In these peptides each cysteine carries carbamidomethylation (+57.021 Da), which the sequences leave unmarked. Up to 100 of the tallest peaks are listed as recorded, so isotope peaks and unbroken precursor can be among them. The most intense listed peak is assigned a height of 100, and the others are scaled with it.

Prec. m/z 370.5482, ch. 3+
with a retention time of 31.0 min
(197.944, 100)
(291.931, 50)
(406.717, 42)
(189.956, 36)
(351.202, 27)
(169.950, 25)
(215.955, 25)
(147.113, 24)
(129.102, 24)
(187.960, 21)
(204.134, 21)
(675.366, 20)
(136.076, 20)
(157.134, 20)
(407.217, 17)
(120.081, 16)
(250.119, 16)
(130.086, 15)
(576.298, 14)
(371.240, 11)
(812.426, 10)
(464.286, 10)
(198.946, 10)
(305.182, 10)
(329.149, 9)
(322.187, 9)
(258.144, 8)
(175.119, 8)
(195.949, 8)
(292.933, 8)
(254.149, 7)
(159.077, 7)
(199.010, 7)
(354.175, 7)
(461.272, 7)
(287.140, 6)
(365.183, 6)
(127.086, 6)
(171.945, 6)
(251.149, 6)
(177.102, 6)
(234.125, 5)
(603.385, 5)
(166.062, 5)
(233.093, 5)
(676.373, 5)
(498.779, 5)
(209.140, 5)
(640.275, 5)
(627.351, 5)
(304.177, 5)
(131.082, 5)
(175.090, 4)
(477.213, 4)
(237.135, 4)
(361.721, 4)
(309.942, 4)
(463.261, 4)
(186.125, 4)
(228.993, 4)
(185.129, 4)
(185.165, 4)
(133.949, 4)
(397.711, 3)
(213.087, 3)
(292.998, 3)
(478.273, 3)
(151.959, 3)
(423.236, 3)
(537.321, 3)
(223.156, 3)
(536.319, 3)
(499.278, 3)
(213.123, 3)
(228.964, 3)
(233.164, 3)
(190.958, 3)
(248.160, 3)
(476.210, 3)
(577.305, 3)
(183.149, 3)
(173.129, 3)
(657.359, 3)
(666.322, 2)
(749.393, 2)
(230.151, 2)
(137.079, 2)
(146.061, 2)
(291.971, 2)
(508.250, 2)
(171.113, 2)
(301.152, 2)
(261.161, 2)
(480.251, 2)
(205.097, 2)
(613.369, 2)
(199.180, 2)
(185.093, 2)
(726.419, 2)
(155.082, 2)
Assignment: LAIHVDGVGTK 0.99
Molecular formula: C49H84N14O15
Theoretical neutral mass: 1108.6241 Da
Matched intensity: 28%
Bond coverage: 9 of 10
Matched peaks:
147.113: y1 +K
248.160: y2 +T
305.182: y3 +G
461.272: y5 +GV
576.298: y6 +D
675.366: y7 +V
812.426: y8 +H
406.717: y8^2
463.261: y9^2 +I
498.779: y10^2 +A
185.129: b2 +LA
129.102: y1-H2O
130.086: y1-NH3
230.151: y2-H2O
657.359: y7-H2O
397.711: y8-H2O^2
157.134: a2
258.144: VGT internal
322.187: AIH internal
407.217: y8^2 13C
499.278: y10^2 13C
577.305: y6 13C
676.373: y7 13C

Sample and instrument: Sample details: organism: Metallosphaera javensis; material: whole cells; treatment: none (host monoculture). The sample was digested using trypsin. The spectra come from Orbitrap Exploris 480, and fragmentation was by HCD.